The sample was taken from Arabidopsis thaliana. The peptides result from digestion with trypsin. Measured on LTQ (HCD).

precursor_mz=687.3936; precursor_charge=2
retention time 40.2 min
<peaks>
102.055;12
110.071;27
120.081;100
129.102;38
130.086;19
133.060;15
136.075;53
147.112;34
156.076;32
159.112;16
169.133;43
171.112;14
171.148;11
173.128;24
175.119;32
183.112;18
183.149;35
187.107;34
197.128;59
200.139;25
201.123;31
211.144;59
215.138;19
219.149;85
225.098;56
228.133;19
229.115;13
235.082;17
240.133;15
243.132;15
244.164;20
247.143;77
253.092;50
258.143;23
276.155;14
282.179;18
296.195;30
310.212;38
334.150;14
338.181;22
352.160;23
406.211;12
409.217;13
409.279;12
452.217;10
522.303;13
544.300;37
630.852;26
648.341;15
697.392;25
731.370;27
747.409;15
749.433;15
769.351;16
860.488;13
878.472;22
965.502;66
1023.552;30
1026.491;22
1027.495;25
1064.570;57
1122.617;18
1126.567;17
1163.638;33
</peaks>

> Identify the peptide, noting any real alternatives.
LPVVSEQVLYAR
Confidence: almost certain
Other candidates: none

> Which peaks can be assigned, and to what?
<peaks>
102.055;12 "imm. E"
110.071;27 "?"
120.081;100 "?"
129.102;38 "?"
130.086;19 "?"
133.060;15 "?"
136.075;53 "imm. Y"
147.112;34 "?"
156.076;32 "?"
159.112;16 "?"
169.133;43 "?"
171.112;14 "?"
171.148;11 "?"
173.128;24 "?"
175.119;32 "y1"
183.112;18 "?"
183.149;35 "a2"
187.107;34 "?"
197.128;59 "?"
200.139;25 "?"
201.123;31 "?"
211.144;59 "b2"
215.138;19 "?"
219.149;85 "?"
225.098;56 "?"
228.133;19 "?"
229.115;13 "?"
235.082;17 "?"
240.133;15 "?"
243.132;15 "?"
244.164;20 "?"
247.143;77 "?"
253.092;50 "?"
258.143;23 "?"
276.155;14 "?"
282.179;18 "?"
296.195;30 "int(PVV)"
310.212;38 "b3"
334.150;14 "?"
338.181;22 "?"
352.160;23 "?"
406.211;12 "?"
409.217;13 "y3"
409.279;12 "b4"
452.217;10 "?"
522.303;13 "y4"
544.300;37 "?"
630.852;26 "y11²⁺"
648.341;15 "?"
697.392;25 "?"
731.370;27 "?"
747.409;15 "?"
749.433;15 "y6"
769.351;16 "?"
860.488;13 "?"
878.472;22 "y7"
965.502;66 "y8"
1023.552;30 "?"
1026.491;22 "?"
1027.495;25 "?"
1064.570;57 "y9"
1122.617;18 "?"
1126.567;17 "?"
1163.638;33 "y10"
</peaks>

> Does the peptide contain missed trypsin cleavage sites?
Missed sites: 0.

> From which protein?
At5g11330 (At5g11330, Q9LFM4), residues 362 to 373.

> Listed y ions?
y1, y3, y4, y6, y7, y8, y9, y10 and y11.

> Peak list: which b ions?
b2, b3 and b4.